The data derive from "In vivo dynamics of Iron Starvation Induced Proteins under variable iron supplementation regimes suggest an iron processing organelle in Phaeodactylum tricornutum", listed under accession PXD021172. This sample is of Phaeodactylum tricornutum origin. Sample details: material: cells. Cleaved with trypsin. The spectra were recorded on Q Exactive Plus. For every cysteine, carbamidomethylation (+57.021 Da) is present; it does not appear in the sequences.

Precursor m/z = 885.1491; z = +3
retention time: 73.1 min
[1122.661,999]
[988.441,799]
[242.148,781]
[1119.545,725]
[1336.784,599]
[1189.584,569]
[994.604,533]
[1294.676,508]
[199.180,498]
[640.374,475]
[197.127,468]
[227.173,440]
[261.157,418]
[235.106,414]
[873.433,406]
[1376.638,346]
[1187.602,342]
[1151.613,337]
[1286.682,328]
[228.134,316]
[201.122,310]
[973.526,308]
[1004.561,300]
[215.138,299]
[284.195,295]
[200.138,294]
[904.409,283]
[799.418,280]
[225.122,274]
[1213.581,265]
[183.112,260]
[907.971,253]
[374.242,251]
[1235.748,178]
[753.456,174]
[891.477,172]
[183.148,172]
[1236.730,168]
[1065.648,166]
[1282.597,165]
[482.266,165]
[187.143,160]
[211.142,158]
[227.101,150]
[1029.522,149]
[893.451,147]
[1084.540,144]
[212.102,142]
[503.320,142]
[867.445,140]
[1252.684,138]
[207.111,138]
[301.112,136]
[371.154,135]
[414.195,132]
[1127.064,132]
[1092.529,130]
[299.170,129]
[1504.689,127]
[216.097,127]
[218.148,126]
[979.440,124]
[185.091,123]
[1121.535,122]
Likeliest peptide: IQGDFATSIGNNVTIGAGALIHAATLK
Match confidence: 90%
Lower-ranked matches: none found
Modifications: none
Formula: C117H193N33O37
Theoretical neutral mass: 2652.4235 Da
Precursor error: +0.7 ppm
Backbone bonds with an ion: 11 of 26
Protein: Gamma carbonic anhydrase family protein (PHATRDRAFT_35304, B7FY50)
Protein positions: 62-88
Measured neutral mass: 2652.425 Da
Explained peaks: {"225.12": "b2-NH3", "242.15": "b2", "299.17": "b3", "301.11": "QGD internal", "414.20": "b4", "503.32": "y5", "640.37": "y6", "753.46": "y7", "994.60": "y10", "1065.65": "y11", "1122.66": "y12", "1235.75": "y13", "1336.78": "y14"}